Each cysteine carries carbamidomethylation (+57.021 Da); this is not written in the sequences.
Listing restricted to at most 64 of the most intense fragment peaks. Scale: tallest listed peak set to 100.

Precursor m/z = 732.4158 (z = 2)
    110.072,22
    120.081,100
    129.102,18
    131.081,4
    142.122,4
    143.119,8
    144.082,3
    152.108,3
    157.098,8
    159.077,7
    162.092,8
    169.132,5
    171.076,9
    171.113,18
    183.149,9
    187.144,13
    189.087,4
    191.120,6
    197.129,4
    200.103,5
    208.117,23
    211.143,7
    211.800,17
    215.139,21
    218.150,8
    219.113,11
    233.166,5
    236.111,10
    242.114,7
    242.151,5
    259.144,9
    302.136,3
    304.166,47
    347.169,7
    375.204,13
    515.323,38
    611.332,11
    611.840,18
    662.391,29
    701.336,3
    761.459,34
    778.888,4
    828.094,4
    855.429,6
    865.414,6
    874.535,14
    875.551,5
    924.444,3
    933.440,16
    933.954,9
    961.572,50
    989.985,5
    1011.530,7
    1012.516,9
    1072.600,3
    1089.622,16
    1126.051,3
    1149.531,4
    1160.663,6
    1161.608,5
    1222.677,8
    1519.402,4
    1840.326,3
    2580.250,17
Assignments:
ion	m/z
immonium F	120.081
y9+	961.572
b3+	304.166
y5+	515.323
y7+	761.459
y6+	662.391
int. VA	171.113
a2+	129.102
y10+	1089.622
y8+	874.535
b4+	375.204
int. FA	219.113
b2+	157.098
int. VA-CO	143.119
y2+	218.150
int. FAQ	347.169
y11+	1160.663
int. FA-CO	191.120
int. AQ	200.103
y10-NH3+	1072.600
Hits:
#1 GVFAQSIVFPTVAK, 99%
Elemental formula: C70H110N16O18
Explained intensity: 56%
Cleavages seen: 9 of 13
From protein: 8-amino-7-oxononanoate synthase 1 (kbl, O31777)
Precursor neutral mass: 1462.817 Da

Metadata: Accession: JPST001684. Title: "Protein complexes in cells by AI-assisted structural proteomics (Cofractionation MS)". The sample was taken from Bacillus subtilis subsp. subtilis str. 168. Sample details: strain: 168. The proteins were cleaved with trypsin. MS/MS acquired on Q Exactive.